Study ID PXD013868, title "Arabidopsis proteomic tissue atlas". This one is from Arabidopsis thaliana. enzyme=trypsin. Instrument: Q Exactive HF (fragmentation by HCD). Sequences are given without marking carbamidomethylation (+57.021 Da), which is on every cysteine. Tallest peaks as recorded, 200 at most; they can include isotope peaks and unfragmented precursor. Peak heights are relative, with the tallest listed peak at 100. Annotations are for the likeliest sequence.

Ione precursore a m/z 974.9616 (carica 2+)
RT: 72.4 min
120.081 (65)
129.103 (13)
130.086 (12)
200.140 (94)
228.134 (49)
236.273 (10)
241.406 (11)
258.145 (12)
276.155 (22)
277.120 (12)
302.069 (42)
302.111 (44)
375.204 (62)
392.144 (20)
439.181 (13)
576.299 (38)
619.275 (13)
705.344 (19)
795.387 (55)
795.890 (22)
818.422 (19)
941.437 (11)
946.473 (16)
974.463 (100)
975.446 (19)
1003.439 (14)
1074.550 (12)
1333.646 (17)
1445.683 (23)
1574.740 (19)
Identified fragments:
| m/z | ion |
|---|---|
| 200.140 | a2 |
| 120.081 | immonium F |
| 375.204 | b3 |
| 228.134 | b2 |
| 576.299 | y5 |
| 1445.683 | y12 |
| 276.155 | y2 |
| 392.144 | int(FED) |
| 818.422 | y7 |
| 1574.740 | y13 |
| 705.344 | y6 |
| 975.446 | a8 |
| 946.473 | y8 |
| 1003.439 | b8 |
| 129.103 | y1-H2O |
| 619.275 | b5 |
| 1074.550 | y9 |
| 277.120 | int(FE) |
| 130.086 | y1-NH3 |
| 258.145 | y2-H2O |
Call: NLFEDQQQQLESNVEK, firm
Modified residues: none
Molecular formula: C82H129N23O32
Theoretical neutral mass: 1947.9174 Da
Intensity explained: 63%
Bond coverage: 10 of 15
Observed mass: 1947.909 Da
Residues the ladder does not order: N1-L2, S12-V14, E15-K16